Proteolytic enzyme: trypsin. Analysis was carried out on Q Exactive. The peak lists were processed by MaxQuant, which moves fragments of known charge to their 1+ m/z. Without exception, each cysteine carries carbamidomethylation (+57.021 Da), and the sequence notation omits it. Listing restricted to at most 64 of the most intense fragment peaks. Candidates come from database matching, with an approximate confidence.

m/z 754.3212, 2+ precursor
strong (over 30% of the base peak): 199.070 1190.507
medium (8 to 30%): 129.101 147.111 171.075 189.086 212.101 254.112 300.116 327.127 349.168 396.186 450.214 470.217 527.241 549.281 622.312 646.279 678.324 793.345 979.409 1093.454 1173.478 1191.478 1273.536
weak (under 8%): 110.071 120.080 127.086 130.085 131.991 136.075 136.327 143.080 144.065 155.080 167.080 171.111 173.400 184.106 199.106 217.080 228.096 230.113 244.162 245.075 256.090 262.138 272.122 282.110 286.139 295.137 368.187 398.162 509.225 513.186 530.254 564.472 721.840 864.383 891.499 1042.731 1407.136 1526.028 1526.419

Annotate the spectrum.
{"y1 +K": 147.11, "y2 +D": 262.14, "y3 +S": 349.17, "y4 +T": 450.21, "y5 +V": 549.28, "y6 +E": 678.32, "y7 +D": 793.35, "y8 +A": 864.38, "y9 +D": 979.41, "y10 +N": 1093.45, "y11 +P": 1190.51, "y12++ +T": 646.28, "b2 +DT": 217.08, "y1-H2O": 129.10, "y1-NH3": 130.09, "y11-NH3": 1173.48, "y12-H2O": 1273.54, "b2-H2O": 199.07, "b3-H2O": 300.12, "a2": 189.09, "internal TP-CO": 171.11, "internal PN-CO": 184.11, "internal TP": 199.11, "internal PN": 212.10, "internal DE": 245.08, "internal PND": 327.13, "internal PNDA": 398.16, "internal PNDAD": 513.19}

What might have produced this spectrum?
DTTPNDADEVTSDK - 0.99

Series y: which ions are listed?
y1, y2, y3, y4, y5, y6, y7, y8, y9, y10, y11 and y12.

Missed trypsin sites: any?
No, none.

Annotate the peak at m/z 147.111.
You are looking at y1 at m/z 147.111, which corresponds to the last residue (K), charge 1+.

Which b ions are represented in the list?
b2.